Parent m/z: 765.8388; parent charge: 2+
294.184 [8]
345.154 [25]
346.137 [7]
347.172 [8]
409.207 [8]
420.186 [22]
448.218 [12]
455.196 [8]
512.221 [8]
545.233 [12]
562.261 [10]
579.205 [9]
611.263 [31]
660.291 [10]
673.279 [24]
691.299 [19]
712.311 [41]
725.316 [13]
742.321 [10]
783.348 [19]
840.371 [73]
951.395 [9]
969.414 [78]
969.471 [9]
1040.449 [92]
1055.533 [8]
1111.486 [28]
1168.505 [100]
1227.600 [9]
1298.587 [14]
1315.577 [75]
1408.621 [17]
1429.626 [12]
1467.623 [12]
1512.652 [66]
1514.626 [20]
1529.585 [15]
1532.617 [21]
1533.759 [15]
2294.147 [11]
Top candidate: NTFGAAEGATSDDFK (high, 99%)
Chemical formula: C65H95N17O26
Calculated mass: 1529.6634 Da
Matched intensity: 68%
Bonds covered: 11 of 14
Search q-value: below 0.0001
From protein: Intelectin 1 (LOC116040417, A0A8C9ZZQ2)
Stretches of unproven order: N1-T2, S11-D12, F14-K15
Assignments: {"294.184": "y2", "345.154": "b3-18", "346.137": "b3-17", "347.172": "FGAA internal", "409.207": "y3", "420.186": "b4", "512.221": "y10-17^2+", "545.233": "b6-17", "562.261": "b6", "611.263": "y5", "691.299": "b7", "712.311": "y6", "783.348": "y7", "840.371": "y8", "951.395": "y9-18", "969.414": "y9", "1040.449": "y10", "1111.486": "y11", "1168.505": "y12", "1315.577": "y13"}

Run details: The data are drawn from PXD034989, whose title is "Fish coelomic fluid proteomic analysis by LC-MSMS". The proteins had been digested by trypsin. MS used: timsTOF Pro.